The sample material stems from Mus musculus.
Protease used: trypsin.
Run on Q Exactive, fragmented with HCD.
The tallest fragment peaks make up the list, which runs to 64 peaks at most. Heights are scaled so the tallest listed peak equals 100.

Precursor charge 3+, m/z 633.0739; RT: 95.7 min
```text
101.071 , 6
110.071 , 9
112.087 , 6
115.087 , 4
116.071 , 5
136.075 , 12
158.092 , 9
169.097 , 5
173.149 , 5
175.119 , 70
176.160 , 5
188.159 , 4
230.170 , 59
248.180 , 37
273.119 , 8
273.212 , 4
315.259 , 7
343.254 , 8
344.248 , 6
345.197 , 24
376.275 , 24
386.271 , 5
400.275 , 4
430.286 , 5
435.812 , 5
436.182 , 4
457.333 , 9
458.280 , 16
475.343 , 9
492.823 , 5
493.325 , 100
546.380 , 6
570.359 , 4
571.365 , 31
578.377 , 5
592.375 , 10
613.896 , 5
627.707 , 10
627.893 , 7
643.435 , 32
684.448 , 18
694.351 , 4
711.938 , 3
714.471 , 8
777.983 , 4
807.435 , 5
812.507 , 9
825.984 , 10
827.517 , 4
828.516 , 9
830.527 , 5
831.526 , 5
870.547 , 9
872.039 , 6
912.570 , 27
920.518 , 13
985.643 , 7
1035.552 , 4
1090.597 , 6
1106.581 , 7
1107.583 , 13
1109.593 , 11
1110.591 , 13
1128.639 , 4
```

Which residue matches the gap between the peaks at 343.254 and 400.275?
Taking the difference yields 57.021, in agreement with glycine (G), residue mass 57.021.

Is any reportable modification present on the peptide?
Yes, the peptide has a TMT 6/10/11-plex tag on the N-terminus, a TMT 6/10/11-plex tag on K4 and a TMT 6/10/11-plex tag on K12.

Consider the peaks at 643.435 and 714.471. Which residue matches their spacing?
Difference 71.036, in line with alanine (A) (residue mass 71.037).

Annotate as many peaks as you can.
y1 at 376.275, y2 at 475.343, y3 at 546.380, y4 at 643.435, y5 at 714.471, y7 at 912.570, y11^2 at 777.983, b1 at 343.254, b2 at 400.275, b4^2 at 435.812, b5 at 985.643, b5^2 at 493.325, b7^2 at 592.375, b8^2 at 627.893, b10^2 at 711.938, y2-H2O at 457.333, a1 at 315.259, whole tag at 230.170

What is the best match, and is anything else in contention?
- (+229.16)-IGLK(+229.16)DPTAPAVK(+229.16)	high

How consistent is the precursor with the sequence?
Calculated m/z: 633.0745; error: -0.9 ppm.